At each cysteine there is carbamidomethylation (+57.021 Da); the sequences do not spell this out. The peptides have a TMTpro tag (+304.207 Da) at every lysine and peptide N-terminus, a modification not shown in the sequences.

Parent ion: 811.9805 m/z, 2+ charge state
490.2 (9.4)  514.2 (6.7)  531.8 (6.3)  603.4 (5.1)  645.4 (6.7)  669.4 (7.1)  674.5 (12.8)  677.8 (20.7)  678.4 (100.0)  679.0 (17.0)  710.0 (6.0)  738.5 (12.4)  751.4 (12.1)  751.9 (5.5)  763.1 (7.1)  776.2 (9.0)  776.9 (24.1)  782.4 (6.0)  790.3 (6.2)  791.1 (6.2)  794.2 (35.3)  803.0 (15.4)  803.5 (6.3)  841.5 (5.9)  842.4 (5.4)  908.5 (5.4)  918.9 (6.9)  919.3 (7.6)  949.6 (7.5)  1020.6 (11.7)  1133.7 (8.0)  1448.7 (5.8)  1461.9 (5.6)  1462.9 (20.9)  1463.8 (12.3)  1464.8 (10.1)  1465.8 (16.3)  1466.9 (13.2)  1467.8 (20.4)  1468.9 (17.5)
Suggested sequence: GQLAYAATVLGVR (very likely)
Molecular formula: C67[13C]7H124N18[15N]2O20 | Share of listed intensity explained: 15% | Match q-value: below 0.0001 | Protein: Uncharacterized protein (KY5_6393c, A0A291QI72) | Location: 93-105
Peak identities: 490.2 [b2]; 603.4 [b3]; 674.5 [b4]; 803.0 [prec-H2O++]; 908.5 [b6]; 949.6 [y9]; 1020.6 [y10]; 1133.7 [y11]; 1448.7 [b12]

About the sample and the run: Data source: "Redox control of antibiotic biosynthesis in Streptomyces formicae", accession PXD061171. Taxon: Streptomyces formicae. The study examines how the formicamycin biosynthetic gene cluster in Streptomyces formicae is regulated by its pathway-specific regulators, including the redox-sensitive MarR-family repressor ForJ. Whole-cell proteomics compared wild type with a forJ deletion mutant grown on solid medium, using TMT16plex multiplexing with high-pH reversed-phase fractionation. Conditions of this sample: material: whole-cell biomass; medium: SFM agar; time: 5 days growth. The digest was prepared with trypsin. MS2 spectra: CID, acquired on Orbitrap Eclipse. Fragment tolerance: 0.5 m/z.